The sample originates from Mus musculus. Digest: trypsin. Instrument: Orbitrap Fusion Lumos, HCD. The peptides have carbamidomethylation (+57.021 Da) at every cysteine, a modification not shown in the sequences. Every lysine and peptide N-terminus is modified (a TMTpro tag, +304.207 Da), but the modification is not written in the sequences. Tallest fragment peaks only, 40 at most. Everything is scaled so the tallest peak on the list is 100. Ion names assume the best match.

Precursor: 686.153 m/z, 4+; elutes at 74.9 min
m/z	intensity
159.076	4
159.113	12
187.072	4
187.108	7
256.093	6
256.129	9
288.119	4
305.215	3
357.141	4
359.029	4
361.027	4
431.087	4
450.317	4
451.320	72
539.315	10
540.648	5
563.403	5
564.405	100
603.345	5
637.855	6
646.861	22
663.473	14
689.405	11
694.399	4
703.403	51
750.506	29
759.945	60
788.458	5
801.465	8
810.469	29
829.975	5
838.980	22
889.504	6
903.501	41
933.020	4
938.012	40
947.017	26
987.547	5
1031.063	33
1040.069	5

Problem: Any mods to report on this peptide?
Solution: No, none to report.

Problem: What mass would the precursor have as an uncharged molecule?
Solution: Computed: 2740.583 Da. Method: (m/z − 1.00728) × 4.

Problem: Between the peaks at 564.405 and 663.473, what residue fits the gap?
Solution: The step is 99.068; valine (V) has residue mass 99.068 and matches it.

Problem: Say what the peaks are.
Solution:
159.076 int TG
159.113 int SV-CO
187.072 int GE
187.108 int SV
288.119 int TGE
305.215 whole tag
451.320 y(1)
539.315 b(7)++
564.405 y(2)
603.345 b(8)++
637.855 b(9)-H2O++
646.861 b(9)++
663.473 y(3)
694.399 b(10)-H2O++
703.403 b(10)++
750.506 y(4)
759.945 b(11)++
801.465 b(12)-H2O++
810.469 b(12)++
829.975 b(13)-H2O++
838.980 b(13)++
903.501 b(14)++
938.012 b(15)-H2O++
947.017 b(15)++
987.547 b(16)-H2O++
1031.063 b(17)-H2O++
1040.069 b(17)++

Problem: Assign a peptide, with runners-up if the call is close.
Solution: STTLRVDQSILTGESVSVIK
Estimated confidence: 0.99

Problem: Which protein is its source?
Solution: Sarcoplasmic/endoplasmic reticulum calcium ATPase 1 (Atp2a1, Q8R429), residues 170 to 189 (not unique: other genes encoding it, 1).

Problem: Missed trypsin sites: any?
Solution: The missed-cleavage count is 1, with no cut after R5.

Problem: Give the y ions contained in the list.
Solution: y1, y2, y3 and y4.